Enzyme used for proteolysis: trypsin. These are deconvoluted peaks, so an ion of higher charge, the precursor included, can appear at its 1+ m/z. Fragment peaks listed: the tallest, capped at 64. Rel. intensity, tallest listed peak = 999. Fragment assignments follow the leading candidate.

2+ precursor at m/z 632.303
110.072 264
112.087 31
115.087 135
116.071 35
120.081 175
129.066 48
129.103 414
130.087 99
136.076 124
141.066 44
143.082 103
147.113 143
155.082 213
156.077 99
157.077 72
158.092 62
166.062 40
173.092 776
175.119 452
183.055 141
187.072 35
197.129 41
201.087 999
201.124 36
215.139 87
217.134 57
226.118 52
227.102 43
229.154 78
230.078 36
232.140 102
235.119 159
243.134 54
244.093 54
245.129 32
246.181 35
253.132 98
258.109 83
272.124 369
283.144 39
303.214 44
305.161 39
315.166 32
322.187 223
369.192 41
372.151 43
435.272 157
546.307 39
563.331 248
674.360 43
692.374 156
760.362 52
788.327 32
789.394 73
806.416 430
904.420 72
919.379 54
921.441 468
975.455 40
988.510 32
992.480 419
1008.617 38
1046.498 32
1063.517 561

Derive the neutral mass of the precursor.
The expression (m/z − 1.00728) × 2 evaluates to 1262.591 Da.

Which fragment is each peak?
175.119 = y1 +R, 322.187 = y2 +F, 435.272 = y3 +L, 563.331 = y4 +Q, 692.374 = y5 +E, 806.416 = y6 +N, 921.441 = y7 +D, 992.480 = y8 +A, 1063.517 = y9 +A, 201.087 = b2 +AE, 272.124 = b3 +A, 158.092 = y1-NH3, 305.161 = y2-NH3, 546.307 = y4-NH3, 674.360 = y5-H2O, 789.394 = y6-NH3, 904.420 = y7-NH3, 975.455 = y8-NH3, 1046.498 = y9-NH3, 173.092 = a2, 115.087 = int(AA-CO), 143.082 = int(AA), 187.072 = int(AD), 230.078 = int(DN), 244.093 = int(NE), 258.109 = int(EQ), 372.151 = int(NEQ), 112.087 = immonium R-NH3, 120.081 = immonium F

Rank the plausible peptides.
#1 AEAADNEQLFR	99%

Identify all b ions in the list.
b2 and b3.

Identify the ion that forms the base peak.
The identity of the m/z 201.087 peak is b2: the first 2 residues (AE), charge 1+.

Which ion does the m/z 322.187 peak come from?
Ion: y2. m/z: 322.187. Corresponds to the last 2 residues (FR), charge 1+.

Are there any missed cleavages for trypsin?
None.